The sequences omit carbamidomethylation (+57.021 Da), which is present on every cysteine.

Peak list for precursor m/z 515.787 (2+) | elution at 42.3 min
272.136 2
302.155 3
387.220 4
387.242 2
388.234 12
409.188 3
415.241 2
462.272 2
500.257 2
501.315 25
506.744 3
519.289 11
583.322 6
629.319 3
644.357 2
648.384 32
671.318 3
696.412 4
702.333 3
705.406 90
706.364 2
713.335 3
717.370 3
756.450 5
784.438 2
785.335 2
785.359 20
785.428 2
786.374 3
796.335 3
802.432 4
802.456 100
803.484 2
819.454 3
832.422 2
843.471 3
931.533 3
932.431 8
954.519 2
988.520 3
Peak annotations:
y3 +VNR	388.234
y4 +I	501.315
y5 +F	648.384
y6 +G	705.406
y7 +P	802.456
y2-NH3	272.136
y7-NH3	785.428
Candidate: DIPGFIVNR
Confidence in the match: 99%
Theoretical neutral mass: 1029.5607 Da | Explained intensity: 67% | Backbone bonds with an ion: 5 of 8 | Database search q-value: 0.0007 | Measured neutral mass: 1029.559 Da

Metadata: organism=Chryseobacterium nematophagum. Recorded for this sample: material: culture supernatant (secreted proteins); time: overnight culture; extract: TCA precipitation. For digestion, trypsin was used. Acquisition was done on timsTOF HT.